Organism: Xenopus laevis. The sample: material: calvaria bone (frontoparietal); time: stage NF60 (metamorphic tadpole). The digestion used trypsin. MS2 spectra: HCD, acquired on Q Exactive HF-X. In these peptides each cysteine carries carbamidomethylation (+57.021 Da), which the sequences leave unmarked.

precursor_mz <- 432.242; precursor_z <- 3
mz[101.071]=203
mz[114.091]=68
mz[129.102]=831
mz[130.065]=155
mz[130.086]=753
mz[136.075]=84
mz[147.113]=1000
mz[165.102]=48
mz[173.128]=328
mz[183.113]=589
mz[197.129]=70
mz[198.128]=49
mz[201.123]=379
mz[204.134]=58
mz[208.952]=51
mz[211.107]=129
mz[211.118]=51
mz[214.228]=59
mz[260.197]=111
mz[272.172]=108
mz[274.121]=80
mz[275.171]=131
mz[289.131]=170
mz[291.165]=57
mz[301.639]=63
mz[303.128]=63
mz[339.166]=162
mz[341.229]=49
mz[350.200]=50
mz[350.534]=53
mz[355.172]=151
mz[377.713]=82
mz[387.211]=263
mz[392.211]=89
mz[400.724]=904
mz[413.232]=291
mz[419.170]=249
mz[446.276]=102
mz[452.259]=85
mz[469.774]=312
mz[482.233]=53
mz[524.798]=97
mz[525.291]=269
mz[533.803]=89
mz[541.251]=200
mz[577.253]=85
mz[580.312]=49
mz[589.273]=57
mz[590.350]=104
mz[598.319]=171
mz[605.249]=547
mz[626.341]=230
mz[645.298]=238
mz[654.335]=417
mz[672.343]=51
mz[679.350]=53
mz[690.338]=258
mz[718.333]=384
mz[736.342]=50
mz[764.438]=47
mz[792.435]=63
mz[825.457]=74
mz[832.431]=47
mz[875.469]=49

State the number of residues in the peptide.
A total of 12 residues.

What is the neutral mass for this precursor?
The neutral mass is 1293.704 Da, from (m/z − 1.00728) × 3.

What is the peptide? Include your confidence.
1. EVQLARPPEGAK - 0.99

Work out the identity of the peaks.
147.113: y1; 275.171: y3; 598.319: y6; 377.713: y7++; 825.457: y8; 413.232: y8++; 469.774: y9++; 533.803: y10++; 129.102: y1-H2O; 130.086: y1-NH3; 580.312: y6-H2O; 524.798: y10-H2O++; 525.291: y10-NH3++; 211.107: b2-H2O; 339.166: b3-H2O; 201.123: a2; 341.229: internal-LAR; 101.071: imm. Q

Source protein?
Complement C3 (c3, P23667), residues 29 to 40; the same sequence is also encoded elsewhere (other genes: 1).

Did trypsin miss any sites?
None.